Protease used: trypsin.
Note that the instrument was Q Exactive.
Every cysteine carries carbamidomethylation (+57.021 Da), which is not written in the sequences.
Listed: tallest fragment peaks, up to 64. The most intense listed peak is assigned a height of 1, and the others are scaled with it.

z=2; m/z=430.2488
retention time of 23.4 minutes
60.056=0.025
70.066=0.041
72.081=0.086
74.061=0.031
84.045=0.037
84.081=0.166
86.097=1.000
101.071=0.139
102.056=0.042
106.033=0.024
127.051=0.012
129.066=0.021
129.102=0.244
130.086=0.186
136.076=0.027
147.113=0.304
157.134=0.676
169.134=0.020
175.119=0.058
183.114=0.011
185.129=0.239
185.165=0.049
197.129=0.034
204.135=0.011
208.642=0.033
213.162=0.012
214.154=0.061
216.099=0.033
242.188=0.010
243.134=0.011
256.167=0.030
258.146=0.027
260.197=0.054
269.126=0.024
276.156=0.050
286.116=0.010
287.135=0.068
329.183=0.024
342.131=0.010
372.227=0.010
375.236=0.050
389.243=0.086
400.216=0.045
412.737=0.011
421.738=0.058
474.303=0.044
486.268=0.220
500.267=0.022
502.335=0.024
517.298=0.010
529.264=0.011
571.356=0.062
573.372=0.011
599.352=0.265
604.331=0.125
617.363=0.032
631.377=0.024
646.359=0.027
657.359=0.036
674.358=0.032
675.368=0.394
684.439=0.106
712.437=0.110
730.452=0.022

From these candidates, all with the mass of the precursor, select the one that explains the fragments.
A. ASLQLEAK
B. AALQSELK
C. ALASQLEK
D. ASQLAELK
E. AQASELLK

Answer: C (ALASQLEK). How many b and y ions does each candidate match? 2 for A, 5 for B, 8 for C, 6 for D and 2 for E.

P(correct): 0.99
Annotated peaks:
imm. E-H2O	84.045
imm. K-NH3	84.081
imm. L/I	86.097
imm. Q	101.071
imm. E	102.056
y1-H2O	129.102
y1-NH3	130.086
y1	147.113
a2	157.134
b2	185.129
internal-SQ	216.099
internal-LE	243.134
b3	256.167
y2-H2O	258.146
internal-ASQ-H2O	269.126
y2	276.156
internal-ASQ	287.135
y6-H2O(2+)	329.183
y3	389.243
precursor-NH3(2+)	421.738
y4-NH3	500.267
y4	517.298
y5	604.331
y6-H2O	657.359
y6	675.368